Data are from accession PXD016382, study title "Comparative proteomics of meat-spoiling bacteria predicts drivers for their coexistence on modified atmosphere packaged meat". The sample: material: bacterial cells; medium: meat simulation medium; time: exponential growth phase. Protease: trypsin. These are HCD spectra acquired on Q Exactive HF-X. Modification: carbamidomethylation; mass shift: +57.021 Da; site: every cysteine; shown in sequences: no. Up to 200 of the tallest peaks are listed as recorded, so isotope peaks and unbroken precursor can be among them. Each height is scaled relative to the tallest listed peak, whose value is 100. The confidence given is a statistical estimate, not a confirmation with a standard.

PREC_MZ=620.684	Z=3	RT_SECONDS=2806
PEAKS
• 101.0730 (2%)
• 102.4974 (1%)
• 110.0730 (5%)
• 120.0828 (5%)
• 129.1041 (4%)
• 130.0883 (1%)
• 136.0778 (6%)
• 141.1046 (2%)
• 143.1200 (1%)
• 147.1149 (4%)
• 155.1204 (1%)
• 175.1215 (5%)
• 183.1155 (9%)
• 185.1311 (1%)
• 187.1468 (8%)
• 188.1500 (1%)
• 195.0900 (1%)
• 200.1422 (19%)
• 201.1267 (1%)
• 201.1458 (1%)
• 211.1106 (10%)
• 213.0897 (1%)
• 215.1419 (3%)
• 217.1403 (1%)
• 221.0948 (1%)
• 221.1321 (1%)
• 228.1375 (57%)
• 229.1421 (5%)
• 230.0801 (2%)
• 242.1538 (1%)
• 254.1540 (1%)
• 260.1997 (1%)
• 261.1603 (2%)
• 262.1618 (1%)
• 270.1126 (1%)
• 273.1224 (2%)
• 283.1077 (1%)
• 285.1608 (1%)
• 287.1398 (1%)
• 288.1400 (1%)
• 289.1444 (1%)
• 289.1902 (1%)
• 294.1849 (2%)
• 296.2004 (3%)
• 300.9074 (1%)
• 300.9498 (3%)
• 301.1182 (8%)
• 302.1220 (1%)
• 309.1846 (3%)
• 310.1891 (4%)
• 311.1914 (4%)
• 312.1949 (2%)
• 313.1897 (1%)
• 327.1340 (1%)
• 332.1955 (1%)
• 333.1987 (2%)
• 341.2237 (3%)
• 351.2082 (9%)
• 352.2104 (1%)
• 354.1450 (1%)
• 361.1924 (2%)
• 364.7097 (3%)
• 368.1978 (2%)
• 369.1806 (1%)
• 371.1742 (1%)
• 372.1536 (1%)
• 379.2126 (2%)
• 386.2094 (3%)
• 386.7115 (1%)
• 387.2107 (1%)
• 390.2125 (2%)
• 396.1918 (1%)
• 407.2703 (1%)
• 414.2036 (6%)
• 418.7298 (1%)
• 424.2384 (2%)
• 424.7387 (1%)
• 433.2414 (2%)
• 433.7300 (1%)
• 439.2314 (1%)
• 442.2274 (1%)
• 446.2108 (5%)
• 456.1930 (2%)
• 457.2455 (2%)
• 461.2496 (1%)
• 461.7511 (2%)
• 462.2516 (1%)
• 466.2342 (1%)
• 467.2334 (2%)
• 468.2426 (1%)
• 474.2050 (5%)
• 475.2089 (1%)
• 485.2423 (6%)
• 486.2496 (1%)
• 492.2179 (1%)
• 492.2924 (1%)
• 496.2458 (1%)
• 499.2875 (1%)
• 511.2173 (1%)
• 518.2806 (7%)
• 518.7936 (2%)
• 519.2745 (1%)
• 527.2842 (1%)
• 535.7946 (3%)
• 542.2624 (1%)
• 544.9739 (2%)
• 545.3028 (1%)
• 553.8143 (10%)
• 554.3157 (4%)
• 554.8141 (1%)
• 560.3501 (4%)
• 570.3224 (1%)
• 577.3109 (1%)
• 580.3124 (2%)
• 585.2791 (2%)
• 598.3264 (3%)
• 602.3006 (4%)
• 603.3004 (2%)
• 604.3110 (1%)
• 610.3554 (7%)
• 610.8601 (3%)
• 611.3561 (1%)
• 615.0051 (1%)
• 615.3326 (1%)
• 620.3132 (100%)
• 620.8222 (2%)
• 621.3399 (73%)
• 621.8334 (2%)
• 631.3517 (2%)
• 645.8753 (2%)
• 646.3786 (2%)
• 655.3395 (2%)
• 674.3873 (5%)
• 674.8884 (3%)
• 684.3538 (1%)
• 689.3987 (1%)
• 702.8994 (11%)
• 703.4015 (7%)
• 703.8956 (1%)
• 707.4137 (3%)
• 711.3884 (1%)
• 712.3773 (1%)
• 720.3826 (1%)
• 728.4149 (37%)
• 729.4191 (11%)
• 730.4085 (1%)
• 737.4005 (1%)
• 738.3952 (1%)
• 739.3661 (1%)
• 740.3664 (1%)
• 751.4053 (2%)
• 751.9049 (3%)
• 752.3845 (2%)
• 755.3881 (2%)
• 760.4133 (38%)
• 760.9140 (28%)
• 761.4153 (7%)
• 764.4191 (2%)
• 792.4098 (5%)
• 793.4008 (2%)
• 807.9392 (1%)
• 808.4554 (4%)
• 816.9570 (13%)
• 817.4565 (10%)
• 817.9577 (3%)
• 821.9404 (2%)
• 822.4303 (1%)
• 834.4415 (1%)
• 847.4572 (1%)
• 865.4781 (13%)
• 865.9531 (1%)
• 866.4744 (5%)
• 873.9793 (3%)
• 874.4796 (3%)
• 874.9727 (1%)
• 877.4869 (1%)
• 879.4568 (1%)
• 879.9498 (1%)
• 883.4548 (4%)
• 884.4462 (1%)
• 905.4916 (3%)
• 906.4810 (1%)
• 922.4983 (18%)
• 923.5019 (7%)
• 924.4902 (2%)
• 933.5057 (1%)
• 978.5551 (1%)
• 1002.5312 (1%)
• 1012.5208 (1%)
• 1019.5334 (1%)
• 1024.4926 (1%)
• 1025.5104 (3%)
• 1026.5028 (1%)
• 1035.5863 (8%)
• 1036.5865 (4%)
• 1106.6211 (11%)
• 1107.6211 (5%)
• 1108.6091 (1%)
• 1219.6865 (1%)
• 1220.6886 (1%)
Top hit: ININ[Deamidated]GGAIALGHPIGASGAR
Probability correct: 99%
Molecular formula: C80H134N26O25; Theoretical neutral mass: 1859.0013 Da; From protein: acetyl-CoA C-acetyltransferase (mevB, A0A1D2KQ86); Position in protein: 333-352; Observed mass: 1859.030 Da; Order not fixed by the main ion series: P13-I14, S17-G18
Peak annotations: imm H = 110.0730 | y1 = 175.1215 | internal-AI = 185.1311 | internal-GH = 195.0900 | a2 = 200.1422 | a2 isotope = 201.1458 | b2-NH3 = 211.1106 | b2 = 228.1375 | b2 isotope = 229.1421 | internal-N[Deamidated]GG = 230.0801 | internal-GAI = 242.1538 | internal-GASG = 273.1224 | internal-ASGA = 287.1398 | internal-N[Deamidated]GGA = 301.1182 | internal-N[Deamidated]GGA isotope = 302.1220 | internal-GAIA = 313.1897 | b3 = 341.2237 | y8 2+ = 364.7097 | internal-ALGH = 379.2126 | y4 = 390.2125 | y9-H2O 2+ = 424.2384 | y9-H2O 2+ isotope = 424.7387 | y9 2+ = 433.2414 | y5 = 461.2496 | y10 2+ = 461.7511 | y10 2+ isotope = 462.2516 | b5-NH3 = 496.2458 | y6 = 518.2806 | y18 3+ = 544.9739 | y12 2+ = 553.8143 | y12 2+ isotope = 554.3157 | y12 2+ 2nd isotope = 554.8141 | y13 2+ = 610.3554 | y13 2+ isotope = 610.8601 | y13 2+ 2nd isotope = 611.3561 | p-NH3 3+ = 615.0051 | y14 2+ = 645.8753 | y14 2+ isotope = 646.3786 | y15 2+ = 674.3873 | y15 2+ isotope = 674.8884 | y16 2+ = 702.8994 | y16 2+ isotope = 703.4015 | y8-NH3 = 711.3884 | y8 = 728.4149 | y8 isotope = 729.4191 | b8-NH3 = 737.4005 | y17-H2O 2+ = 751.4053 | y17-NH3 2+ = 751.9049 | y17 2+ = 760.4133 | y17 2+ isotope = 760.9140 | y17 2+ 2nd isotope = 761.4153 | b18 2+ = 807.9392 | y18 2+ = 816.9570 | y18 2+ isotope = 817.4565 | y18 2+ 2nd isotope = 817.9577 | y9-H2O = 847.4572 | y9 = 865.4781 | y9 isotope = 866.4744 | y19 2+ = 873.9793 | y19 2+ isotope = 874.4796 | y10 = 922.4983 | y10 isotope = 923.5019 | y11 = 1035.5863 | y11 isotope = 1036.5865 | y12 = 1106.6211 | y12 isotope = 1107.6211